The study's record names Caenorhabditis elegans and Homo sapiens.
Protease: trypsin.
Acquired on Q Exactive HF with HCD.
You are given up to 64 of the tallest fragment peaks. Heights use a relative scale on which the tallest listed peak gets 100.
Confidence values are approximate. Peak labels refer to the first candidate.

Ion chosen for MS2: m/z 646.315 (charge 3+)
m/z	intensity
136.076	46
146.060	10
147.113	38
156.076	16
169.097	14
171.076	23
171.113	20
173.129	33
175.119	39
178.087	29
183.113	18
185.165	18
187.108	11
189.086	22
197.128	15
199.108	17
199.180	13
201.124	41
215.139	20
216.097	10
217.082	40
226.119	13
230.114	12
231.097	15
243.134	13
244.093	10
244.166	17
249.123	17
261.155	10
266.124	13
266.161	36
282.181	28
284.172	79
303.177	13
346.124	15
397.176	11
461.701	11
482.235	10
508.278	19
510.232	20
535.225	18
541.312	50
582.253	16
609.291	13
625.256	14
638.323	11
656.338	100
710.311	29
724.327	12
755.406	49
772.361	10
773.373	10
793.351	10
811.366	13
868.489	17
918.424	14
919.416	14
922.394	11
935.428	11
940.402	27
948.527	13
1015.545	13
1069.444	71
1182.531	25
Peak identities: y6 = 656.34, y2 = 284.17, b9 = 1069.44, y5 = 541.31, y7 = 755.41, int(SI) = 201.12, b2 = 217.08, y1 = 147.11, y2-H2O = 266.16, int(SI-CO) = 173.13, b6 = 710.31, b8 = 940.40, b10 = 1182.53, a2 = 189.09, int(EL-CO) = 215.14, int(SI-H2O) = 183.11, b9 2+ = 535.23, y8 = 868.49, b5 = 582.25, b3 = 346.12, int(TE) = 231.10, int(EL) = 243.13, int(HQ) = 266.12, b7 = 811.37, int(QT) = 230.11, b7-H2O 2+ = 397.18, y6-H2O = 638.32, b8-H2O 2+ = 461.70, b8-H2O = 922.39, b7-H2O = 793.35
Candidate: TDEVHQTEELVDGSIHK
Certainty: high, 99%
Competing matches: none close
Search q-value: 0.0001; From protein: Serpentine Receptor, class R (srr-4, O44618); Residues: 3-19; Taxon: Caenorhabditis elegans